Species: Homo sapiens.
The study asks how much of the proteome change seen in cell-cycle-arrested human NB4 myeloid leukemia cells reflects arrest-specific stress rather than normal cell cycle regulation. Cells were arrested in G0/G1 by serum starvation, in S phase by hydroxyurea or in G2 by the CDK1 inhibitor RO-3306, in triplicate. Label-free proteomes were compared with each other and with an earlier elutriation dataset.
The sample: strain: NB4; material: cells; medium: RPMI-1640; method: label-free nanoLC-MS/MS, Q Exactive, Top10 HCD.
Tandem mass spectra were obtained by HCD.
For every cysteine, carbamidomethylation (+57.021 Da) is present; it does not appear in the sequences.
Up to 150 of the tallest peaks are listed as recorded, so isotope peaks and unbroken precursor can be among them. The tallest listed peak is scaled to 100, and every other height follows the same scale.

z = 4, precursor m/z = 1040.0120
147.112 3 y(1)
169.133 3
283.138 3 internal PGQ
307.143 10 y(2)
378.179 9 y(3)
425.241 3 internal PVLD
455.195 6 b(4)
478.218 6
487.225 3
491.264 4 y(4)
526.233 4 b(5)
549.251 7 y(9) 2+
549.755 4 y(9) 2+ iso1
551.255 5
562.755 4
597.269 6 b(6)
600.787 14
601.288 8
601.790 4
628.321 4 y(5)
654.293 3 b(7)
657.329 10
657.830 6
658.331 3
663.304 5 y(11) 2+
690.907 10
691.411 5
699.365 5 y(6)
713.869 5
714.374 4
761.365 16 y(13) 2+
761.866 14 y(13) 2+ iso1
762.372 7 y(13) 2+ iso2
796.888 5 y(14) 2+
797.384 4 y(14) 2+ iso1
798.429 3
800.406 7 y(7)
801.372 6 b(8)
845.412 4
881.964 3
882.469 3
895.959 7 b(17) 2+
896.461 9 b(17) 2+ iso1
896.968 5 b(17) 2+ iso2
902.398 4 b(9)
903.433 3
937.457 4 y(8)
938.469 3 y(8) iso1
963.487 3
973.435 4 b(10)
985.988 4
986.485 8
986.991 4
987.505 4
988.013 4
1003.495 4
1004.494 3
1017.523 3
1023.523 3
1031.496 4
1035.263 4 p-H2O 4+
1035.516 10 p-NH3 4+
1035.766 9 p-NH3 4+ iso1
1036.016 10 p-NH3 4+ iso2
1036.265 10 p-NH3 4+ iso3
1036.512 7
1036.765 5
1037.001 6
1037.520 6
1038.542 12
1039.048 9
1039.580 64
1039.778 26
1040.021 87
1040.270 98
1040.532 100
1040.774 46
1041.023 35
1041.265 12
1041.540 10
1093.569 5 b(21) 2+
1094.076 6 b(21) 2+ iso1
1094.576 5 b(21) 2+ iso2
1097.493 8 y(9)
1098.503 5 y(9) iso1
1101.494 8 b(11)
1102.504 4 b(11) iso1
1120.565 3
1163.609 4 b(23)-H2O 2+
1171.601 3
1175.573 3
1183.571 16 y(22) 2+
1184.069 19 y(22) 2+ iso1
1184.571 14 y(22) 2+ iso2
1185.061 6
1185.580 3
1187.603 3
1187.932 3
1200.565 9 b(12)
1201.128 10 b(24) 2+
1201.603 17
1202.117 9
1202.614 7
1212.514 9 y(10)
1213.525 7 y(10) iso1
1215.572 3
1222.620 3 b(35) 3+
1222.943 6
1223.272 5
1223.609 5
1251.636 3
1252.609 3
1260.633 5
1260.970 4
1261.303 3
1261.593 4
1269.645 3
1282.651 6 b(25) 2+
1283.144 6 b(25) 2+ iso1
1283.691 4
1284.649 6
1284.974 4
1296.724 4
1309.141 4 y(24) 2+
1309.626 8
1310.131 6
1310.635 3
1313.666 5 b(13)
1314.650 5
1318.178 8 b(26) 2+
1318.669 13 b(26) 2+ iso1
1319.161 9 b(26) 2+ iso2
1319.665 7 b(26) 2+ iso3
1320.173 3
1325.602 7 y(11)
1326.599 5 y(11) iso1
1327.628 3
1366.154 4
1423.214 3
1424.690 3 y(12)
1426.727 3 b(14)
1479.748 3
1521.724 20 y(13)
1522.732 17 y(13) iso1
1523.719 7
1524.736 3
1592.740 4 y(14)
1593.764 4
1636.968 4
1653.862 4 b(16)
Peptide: PPMEAAGFTAQVIILNHPGQISAGYAPVLDCHTAHIACK isolated at M+1 (possible, 45%); PPMEAAGFTAQVIILN[Deamidated]HPGQISAGYAPVLDCHTAHIACK (possible, 40%)
Protein's organism: Homo sapiens
Measured neutral mass: 4156.019 Da (M+1 peak)